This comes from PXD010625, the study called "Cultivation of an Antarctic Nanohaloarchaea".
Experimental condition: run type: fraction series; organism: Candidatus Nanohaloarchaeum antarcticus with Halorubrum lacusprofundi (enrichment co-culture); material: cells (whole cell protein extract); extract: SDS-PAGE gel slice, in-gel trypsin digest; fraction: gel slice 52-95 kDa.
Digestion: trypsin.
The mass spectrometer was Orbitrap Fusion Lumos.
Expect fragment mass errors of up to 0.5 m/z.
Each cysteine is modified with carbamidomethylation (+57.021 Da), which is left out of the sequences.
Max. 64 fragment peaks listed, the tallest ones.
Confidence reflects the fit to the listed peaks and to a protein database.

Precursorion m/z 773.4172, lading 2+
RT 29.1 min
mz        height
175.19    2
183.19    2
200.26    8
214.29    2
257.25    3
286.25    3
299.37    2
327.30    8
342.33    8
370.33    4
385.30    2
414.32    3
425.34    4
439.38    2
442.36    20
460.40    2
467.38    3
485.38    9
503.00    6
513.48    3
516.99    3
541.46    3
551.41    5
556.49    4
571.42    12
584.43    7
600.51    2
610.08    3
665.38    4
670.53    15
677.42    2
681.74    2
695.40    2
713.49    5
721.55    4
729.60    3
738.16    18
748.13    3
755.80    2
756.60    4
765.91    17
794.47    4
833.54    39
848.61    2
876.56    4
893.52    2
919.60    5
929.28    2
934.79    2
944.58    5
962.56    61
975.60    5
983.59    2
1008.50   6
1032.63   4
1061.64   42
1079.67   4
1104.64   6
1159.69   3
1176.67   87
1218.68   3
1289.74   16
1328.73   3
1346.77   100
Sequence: AKGIDVEYVEPVAR
Conf.: 99%
Modifications: none | Chemical formula: C69H112N18O22 | Theoretical neutral mass: 1544.8199 Da | Mass error: -0.0 ppm | Share of listed intensity explained: 81% | Bond coverage: 11 of 13 | Order not shown by the fragments: P11-A13
Marked peaks: 1346.77 y12, 1176.67 y10, 962.56 y8, 1061.64 y9, 833.54 y7, 442.36 y4, 738.16 y13++, 1289.74 y11, 670.53 y6, 571.42 y5, 485.38 b5, 327.30 y3-H2O, 342.33 a4, 200.26 b2, 584.43 b6, 1104.64 b10, 713.49 b7, 975.60 b9, 944.58 y8-H2O, 556.49 a6, 876.56 b8, 425.34 y4-NH3, 370.33 b4, 467.38 b5-H2O, 257.25 b3, 1159.69 y10-NH3, 1328.73 y12-H2O, 175.19 y1, 695.40 b7-H2O, 183.19 b2-NH3